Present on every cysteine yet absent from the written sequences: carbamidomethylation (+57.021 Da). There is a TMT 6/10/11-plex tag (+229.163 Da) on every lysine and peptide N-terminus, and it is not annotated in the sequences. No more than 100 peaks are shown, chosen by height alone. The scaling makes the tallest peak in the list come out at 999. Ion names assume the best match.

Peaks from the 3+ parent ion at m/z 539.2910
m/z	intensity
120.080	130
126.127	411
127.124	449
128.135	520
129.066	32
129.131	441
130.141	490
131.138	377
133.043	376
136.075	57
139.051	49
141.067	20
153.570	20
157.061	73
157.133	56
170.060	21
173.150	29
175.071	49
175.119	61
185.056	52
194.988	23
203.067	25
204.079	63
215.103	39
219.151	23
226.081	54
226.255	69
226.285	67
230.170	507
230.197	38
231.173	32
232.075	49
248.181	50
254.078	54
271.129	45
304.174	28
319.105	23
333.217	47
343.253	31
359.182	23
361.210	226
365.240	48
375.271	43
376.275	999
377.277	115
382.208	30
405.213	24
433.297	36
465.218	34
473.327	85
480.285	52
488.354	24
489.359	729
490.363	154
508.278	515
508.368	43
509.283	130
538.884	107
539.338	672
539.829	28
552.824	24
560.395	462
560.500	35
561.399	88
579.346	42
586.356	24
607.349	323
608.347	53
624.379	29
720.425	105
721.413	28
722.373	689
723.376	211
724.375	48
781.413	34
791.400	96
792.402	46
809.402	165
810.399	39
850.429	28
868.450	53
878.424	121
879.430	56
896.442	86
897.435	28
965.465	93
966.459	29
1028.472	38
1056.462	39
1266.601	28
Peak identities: 376.275 is y1; 489.359 is y2; 560.395 is y3; 720.425 is y4; 361.210 is b1; 508.278 is b2; 607.349 is b3; 722.373 is b4; 809.402 is b5; 896.442 is b6; 1056.462 is b7; 791.400 is b5-H2O; 878.424 is b6-H2O; 333.217 is a1; 480.285 is a2; 579.346 is a3; 781.413 is a5; 1028.472 is a7; 157.061 is int SS-H2O; 175.071 is int SS; 185.056 is int DS-H2O; 203.067 is int DS; 204.079 is int CA-CO; 215.103 is int VD; 232.075 is int CA; 319.105 is int SCA; 120.080 is imm(F); 133.043 is imm(C(cam)); 230.170 is whole tag; 126.127 is reporter ion; 127.124 is reporter ion; 128.135 is reporter ion; 129.131 is reporter ion; 130.141 is reporter ion; 131.138 is reporter ion; 231.173 is whole tag isotope; 377.277 is y1 isotope; 490.363 is y2 isotope; 509.283 is b2 isotope; 561.399 is y3 isotope; 608.347 is b3 isotope; 723.376 is b4 isotope; 724.375 is b4 2nd isotope; 792.402 is b5-H2O isotope; 810.399 is b5 isotope; 879.430 is b6-H2O isotope
Candidates:
  MFVDSSCALK (near certain, 99%)
Molecular formula: C65[13C]8H120N14[15N]2O20S2
Monoisotopic mass: 1614.8515 Da
Precursor error: -0.2 ppm
Share of listed intensity explained: 80%
Organism: Homo sapiens
Precursor neutral mass: 1614.851 Da
Order not shown by the fragments: none

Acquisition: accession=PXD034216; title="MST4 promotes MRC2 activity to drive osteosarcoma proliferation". The material is from Homo sapiens. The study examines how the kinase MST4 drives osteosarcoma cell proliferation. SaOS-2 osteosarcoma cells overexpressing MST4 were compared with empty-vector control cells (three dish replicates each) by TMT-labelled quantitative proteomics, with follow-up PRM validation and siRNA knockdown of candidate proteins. enzyme=trypsin. The instrument was Orbitrap Fusion, and the fragmentation method was HCD.